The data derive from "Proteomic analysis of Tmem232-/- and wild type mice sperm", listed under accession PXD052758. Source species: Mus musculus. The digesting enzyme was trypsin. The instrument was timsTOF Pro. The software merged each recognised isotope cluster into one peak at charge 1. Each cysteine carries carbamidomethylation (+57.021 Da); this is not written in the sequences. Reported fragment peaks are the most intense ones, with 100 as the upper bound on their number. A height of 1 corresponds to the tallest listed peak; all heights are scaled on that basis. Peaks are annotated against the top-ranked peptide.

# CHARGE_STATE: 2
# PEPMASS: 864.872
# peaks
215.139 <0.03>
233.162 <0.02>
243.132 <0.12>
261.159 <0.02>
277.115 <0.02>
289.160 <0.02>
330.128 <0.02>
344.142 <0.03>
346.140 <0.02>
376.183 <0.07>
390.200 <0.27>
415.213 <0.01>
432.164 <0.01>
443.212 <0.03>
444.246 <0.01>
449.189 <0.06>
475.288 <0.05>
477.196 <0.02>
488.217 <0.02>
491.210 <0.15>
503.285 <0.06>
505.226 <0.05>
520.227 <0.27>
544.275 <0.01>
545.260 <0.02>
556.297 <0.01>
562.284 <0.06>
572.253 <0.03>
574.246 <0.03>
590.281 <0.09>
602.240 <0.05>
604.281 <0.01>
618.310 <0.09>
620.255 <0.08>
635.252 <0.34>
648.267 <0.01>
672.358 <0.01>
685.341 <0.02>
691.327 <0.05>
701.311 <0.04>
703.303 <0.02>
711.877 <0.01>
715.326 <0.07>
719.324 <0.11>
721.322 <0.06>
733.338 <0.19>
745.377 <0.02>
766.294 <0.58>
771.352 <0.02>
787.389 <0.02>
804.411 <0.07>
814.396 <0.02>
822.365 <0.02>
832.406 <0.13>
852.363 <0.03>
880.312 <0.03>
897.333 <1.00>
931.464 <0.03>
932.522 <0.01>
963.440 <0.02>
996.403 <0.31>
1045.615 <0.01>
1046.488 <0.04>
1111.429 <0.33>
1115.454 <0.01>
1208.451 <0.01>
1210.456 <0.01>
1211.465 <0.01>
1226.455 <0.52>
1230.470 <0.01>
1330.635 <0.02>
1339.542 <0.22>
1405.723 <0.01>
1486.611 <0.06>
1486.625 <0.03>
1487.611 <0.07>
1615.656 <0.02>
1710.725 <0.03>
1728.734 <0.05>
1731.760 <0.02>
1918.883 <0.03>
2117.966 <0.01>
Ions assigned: y(2) at 289.160, y(3) at 449.189, y(4) at 520.227, y(5) at 635.252, y(6) at 766.294, y(7) at 897.333, y(8) at 996.403, y(9) at 1111.429, y(10) at 1226.455, y(11) at 1339.542, y(12) at 1486.611, y(13) at 1615.656, b(2) at 243.132, b(3) at 390.200, b(4) at 503.285, b(5) at 618.310, b(6) at 733.338, b(7) at 832.406, b(8) at 963.440, y(3)-NH3 at 432.164, y(7)-NH3 at 880.312, y(10)-H2O at 1208.451, b(6)-H2O at 715.326, b(7)-H2O at 814.396, a(2) at 215.139, a(4) at 475.288, a(7) at 804.411, precursor at 1728.734, internal FL-CO at 233.162, internal FL at 261.159, internal EF at 277.115, internal DDV at 330.128, internal LDD at 344.142, internal DVM at 346.140, internal FLD at 376.183, internal LDDV at 443.212, internal FLDD at 491.210, internal EFLD at 505.226, y(12) 13C at 1487.611
Best candidate: IEFLDDVMMDACNR (firm)
Modifications: only the fixed ones; Formula: C71H113N19O25S3; Calculated monoisotopic mass: 1727.7317 Da; Bond coverage: 12 of 13; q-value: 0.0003; Neutral mass: 1727.729 Da